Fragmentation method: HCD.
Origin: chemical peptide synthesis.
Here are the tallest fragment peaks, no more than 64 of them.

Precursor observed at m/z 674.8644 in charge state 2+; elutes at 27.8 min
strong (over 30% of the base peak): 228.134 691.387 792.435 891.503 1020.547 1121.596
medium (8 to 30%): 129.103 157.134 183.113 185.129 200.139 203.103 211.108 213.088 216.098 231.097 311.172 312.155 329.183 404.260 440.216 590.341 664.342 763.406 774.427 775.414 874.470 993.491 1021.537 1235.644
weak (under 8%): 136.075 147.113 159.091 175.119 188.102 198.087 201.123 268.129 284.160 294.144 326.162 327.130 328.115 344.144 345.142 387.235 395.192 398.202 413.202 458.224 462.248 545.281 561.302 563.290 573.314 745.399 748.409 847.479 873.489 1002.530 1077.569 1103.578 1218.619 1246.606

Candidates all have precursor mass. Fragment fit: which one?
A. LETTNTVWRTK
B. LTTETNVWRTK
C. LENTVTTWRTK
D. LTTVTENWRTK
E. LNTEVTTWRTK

Chosen: E (LNTEVTTWRTK). The number of matched b and y ions is 4 for A, 4 for B, 8 for C, 4 for D and 13 for E.

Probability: 0.99
Matched peaks: 792.435 (y6), 891.503 (y7), 1121.596 (y9), 228.134 (b2), 1020.547 (y8), 691.387 (y5), 183.113 (int. VT-H2O), 231.097 (int. TE), 211.108 (b2-NH3), 590.341 (y4), 216.098 (int. NT), 311.172 (b3-H2O), 874.470 (y7-NH3), 329.183 (b3), 775.414 (y6-NH3), 404.260 (y3), 1235.644 (y10), 200.139 (a2), 774.427 (y6-H2O), 203.103 (int. TT), 129.103 (y1-H2O), 440.216 (b4-H2O), 312.155 (b3-NH3), 213.088 (int. TE-H2O), 327.130 (int. NTE-H2O), 1002.530 (y8-H2O), 147.113 (y1), 198.087 (int. NT-H2O), 201.123 (int. VT), 873.489 (y7-H2O), 545.281 (int. TTWR), 345.142 (int. NTE), 573.314 (y4-NH3), 1103.578 (y9-H2O), 387.235 (y3-NH3), 561.302 (y9(2+)), 159.091 (Imm-W), 458.224 (b4), 188.102 (int. NT-CO), 1218.619 (y10-NH3)